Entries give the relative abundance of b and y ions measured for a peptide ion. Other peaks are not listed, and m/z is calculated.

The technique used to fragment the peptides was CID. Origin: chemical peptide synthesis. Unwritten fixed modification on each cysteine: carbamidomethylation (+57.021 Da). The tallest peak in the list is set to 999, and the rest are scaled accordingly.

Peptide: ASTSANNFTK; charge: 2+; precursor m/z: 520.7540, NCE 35
147.113 5 y1
159.076 29 b2
248.160 100 y2
260.124 16 b3
312.161 4 y5^2
347.156 55 b4
347.680 55 y6^2
391.196 16 y7^2
395.229 68 y3
418.193 78 b5
441.719 999 y8^2
485.235 155 y9^2
509.272 88 y4
532.236 13 b6
623.315 388 y5
646.279 22 b7
694.352 409 y6
781.384 513 y7
793.348 41 b8
882.432 260 y8
894.395 78 b9
969.464 12 y9

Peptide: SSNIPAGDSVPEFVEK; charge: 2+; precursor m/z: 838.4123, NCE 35
276.155 7 y2
289.114 48 b3
375.224 22 y3
402.198 152 b4
499.251 4 b5
522.292 17 y4
553.772 3 y10^2
570.288 14 b6
589.290 1 y11^2
627.310 6 b7
637.817 203 y12^2
651.335 4 y5
694.359 36 y13^2
742.337 18 b8
748.388 267 y6
751.380 12 y14^2
794.896 5 y15^2
829.369 36 b9
847.456 20 y7
928.437 115 b10
934.488 42 y8
1025.490 3 b11
1049.515 21 y9
1106.536 45 y10
1154.532 9 b12
1177.573 25 y11
1274.626 999 y12
1301.601 17 b13
1387.710 9 y13
1400.669 17 b14
1501.753 1 y14
1529.712 10 b15

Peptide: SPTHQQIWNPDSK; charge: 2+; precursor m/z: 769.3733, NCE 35
234.145 186 y2
286.140 19 b3
340.162 8 b6^2
349.172 84 y3
423.199 88 b4
430.219 13 y7^2
446.225 680 y4
489.743 27 b8^2
494.248 13 y8^2
546.765 35 b9^2
551.257 134 b5
558.278 25 y9^2
560.267 425 y5
595.291 23 b10^2
626.807 836 y10^2
677.331 707 y11^2
679.316 265 b6
696.321 107 b12^2
725.857 197 y12^2
746.347 645 y6
792.400 384 b7
859.431 270 y7
978.479 453 b8
987.489 304 y8
1092.522 999 b9
1115.548 339 y9
1189.575 34 b10
1252.607 116 y10
1304.602 546 b11
1353.655 55 y11
1391.634 84 b12

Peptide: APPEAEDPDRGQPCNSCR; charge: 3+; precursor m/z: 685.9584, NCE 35
266.150 3 b3
335.150 1 y2
348.631 1 y5^2
395.193 9 b4
397.158 13 y6^2
422.182 2 y3
461.187 1 y7^2
466.230 10 b5
489.698 1 y8^2
536.225 3 y4
539.744 4 b10^2
567.748 13 y9^2
568.254 14 b11^2
595.272 12 b6
625.262 4 y10^2
632.284 53 b12^2
673.788 174 y11^2
696.255 4 y5
710.299 41 b7
731.302 46 y12^2
793.308 33 y6
795.823 38 y13^2
807.352 1 b8
817.847 2 b15^2
831.341 66 y14^2
861.363 3 b16^2
895.863 28 y15^2
921.367 1 y7
922.379 4 b9
941.378 1 b17^2
944.389 999 y16^2
978.388 4 y8
992.915 9 y17^2
1078.480 1 b10
1134.489 3 y9
1135.501 3 b11
1263.560 6 b12
1346.569 2 y11

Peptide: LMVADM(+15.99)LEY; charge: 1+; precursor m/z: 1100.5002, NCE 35
311.124 2 y2
344.200 6 b3
415.237 11 b4
424.208 13 y3
530.264 53 b5
571.243 58 y4
677.300 154 b6
686.270 44 y5
757.307 68 y6
790.384 397 b7
856.376 194 y7
919.426 999 b8
987.416 10 y8

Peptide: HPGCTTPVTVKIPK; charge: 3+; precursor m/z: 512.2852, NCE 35
147.113 14 y1
235.119 434 b2
243.176 46 y4^2
244.166 97 y2
277.113 6 b5^2
292.140 10 b3
292.710 38 y5^2
327.637 40 b6^2
343.234 148 y6^2
357.250 102 y3
376.163 57 b7^2
441.295 999 y8^2
452.171 31 b4
476.221 131 b9^2
485.345 247 y4
491.818 295 y9^2
525.755 13 b10^2
542.342 23 y10^2
553.219 68 b5
584.413 162 y5
589.803 27 b11^2
622.358 53 y11^2
646.345 212 b12^2
650.868 988 y12^2
654.266 404 b6
685.461 476 y6
694.871 80 b13^2
699.395 850 y13^2
784.529 100 y7
850.388 60 b8
881.582 402 y8
951.435 20 b9
1050.504 42 b10
1083.677 6 y10
1178.599 6 b11

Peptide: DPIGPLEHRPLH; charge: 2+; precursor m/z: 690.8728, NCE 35
213.087 1 b2
269.161 2 y2
326.171 5 b3
366.214 24 y3
383.193 12 b4
394.712 2 y6^2
430.219 3 b8^2
451.254 7 y7^2
480.245 2 b5
499.780 41 y8^2
508.270 3 b9^2
522.315 27 y4
528.291 182 y9^2
584.833 93 y10^2
593.329 9 b6
613.338 20 b11^2
633.359 999 y11^2
659.374 75 y5
722.372 27 b7
788.416 22 y6
859.431 14 b8
901.500 10 y7
998.553 49 y8
1015.532 29 b9
1055.574 62 y9
1112.585 1 b10
1168.659 6 y10
1225.669 20 b11
1265.711 1 y11

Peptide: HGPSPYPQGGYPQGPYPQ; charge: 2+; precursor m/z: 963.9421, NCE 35
379.172 8 b4
407.193 12 y3
461.214 1 b9^2
476.225 1 b5
504.245 44 y4
561.267 177 y5
639.289 244 b6
689.325 17 y6
712.323 19 b14^2
736.341 15 b7
760.849 11 b15^2
786.378 999 y7
842.381 627 b16^2
864.400 86 b8
890.908 164 b17^2
921.421 41 b9
949.441 48 y8
978.443 32 b10
1006.463 26 y9
1063.484 63 y10
1141.506 877 b11
1191.543 4 y11
1238.559 21 b12
1288.596 307 y12
1366.617 342 b13
1423.639 105 b14
1451.659 9 y13
1520.692 4 b15
1548.712 30 y14
1683.755 553 b16
1732.797 4 y16
1789.818 3 y17